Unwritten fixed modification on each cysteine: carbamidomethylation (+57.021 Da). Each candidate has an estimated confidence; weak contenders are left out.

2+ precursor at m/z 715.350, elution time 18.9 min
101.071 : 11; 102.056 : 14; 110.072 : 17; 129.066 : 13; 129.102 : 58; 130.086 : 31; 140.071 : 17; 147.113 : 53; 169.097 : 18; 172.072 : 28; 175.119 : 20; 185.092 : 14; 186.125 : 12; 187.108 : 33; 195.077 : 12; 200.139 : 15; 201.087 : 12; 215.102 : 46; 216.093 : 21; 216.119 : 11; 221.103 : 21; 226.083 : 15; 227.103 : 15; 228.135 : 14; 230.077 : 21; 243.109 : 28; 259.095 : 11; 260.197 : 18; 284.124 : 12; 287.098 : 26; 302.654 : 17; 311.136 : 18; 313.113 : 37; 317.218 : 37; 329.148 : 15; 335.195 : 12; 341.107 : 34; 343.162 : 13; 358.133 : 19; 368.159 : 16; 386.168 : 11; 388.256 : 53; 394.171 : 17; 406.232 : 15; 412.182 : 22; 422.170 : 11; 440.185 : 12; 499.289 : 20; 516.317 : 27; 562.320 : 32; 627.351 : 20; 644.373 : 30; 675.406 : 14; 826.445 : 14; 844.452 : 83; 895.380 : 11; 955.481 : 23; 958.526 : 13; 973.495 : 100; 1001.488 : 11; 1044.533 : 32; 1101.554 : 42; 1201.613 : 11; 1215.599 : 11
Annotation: y1 +K at 147.11, y2 +L at 260.20, y3 +G at 317.22, y4 +A at 388.26, y5 +Q at 516.32, y6 +Q at 644.37, y8 +EA at 844.45, y9 +E at 973.50, y10 +A at 1044.53, y11 +G at 1101.55, y12 +N at 1215.60, b2 +VD at 215.10, b3 +N at 329.15, b4 +G at 386.17, y1-18 at 129.10, y1-17 at 130.09, y5-17 at 499.29, y6-17 at 627.35, y8-18 at 826.45, y9-18 at 955.48, b3-18 at 311.14, b4-18 at 368.16, a2 at 187.11, int(GA) at 129.07, int(NG) at 172.07, int(AE) at 201.09, int(DN) at 230.08, int(NGA) at 243.11, int(EE) at 259.10, int(DNG) at 287.10, imm. Q at 101.07, imm. E at 102.06
Peptide: VDNGAEEAQQAGLK
Assignment confidence: almost certain
PTMs: none
Formula: C58H96N18O24
Calculated monoisotopic mass: 1428.6845 Da
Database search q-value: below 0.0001

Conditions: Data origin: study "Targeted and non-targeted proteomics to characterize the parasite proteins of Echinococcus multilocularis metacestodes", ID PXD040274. Biological source: Echinococcus multilocularis. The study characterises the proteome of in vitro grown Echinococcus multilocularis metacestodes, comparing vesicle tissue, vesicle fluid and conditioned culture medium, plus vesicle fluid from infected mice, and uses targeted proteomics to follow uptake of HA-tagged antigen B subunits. The sample: material: metacestode vesicle tissue; method: nanoLC C18, Q Exactive, data-dependent label-free. The proteins were cleaved with trypsin. Note that fragmentation was by HCD.